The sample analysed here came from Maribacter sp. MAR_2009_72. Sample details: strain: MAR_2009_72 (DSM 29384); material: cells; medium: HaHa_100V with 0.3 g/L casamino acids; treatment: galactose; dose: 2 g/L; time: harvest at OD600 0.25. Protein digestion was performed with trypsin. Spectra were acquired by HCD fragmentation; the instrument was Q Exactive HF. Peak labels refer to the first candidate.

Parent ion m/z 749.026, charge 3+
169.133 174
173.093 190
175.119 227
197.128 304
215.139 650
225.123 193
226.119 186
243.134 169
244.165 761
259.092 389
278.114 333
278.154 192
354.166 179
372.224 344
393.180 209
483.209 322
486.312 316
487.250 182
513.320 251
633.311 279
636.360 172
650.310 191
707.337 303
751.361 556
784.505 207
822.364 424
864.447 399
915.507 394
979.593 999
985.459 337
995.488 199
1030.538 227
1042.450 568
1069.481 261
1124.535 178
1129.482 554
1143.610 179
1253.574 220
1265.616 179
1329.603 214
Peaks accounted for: y2 = 278.154, y3 = 393.180, y6 = 707.337, y7 = 822.364, y9 = 1042.450, y10 = 1129.482, y12 = 1329.603, b2 = 173.093
Assignment: ATSGATLTNVSLSGYDTNVDMK
P(correct): 90%
Modifications: none
Calculated mass: 2244.0580 Da
Share of listed intensity explained: 21%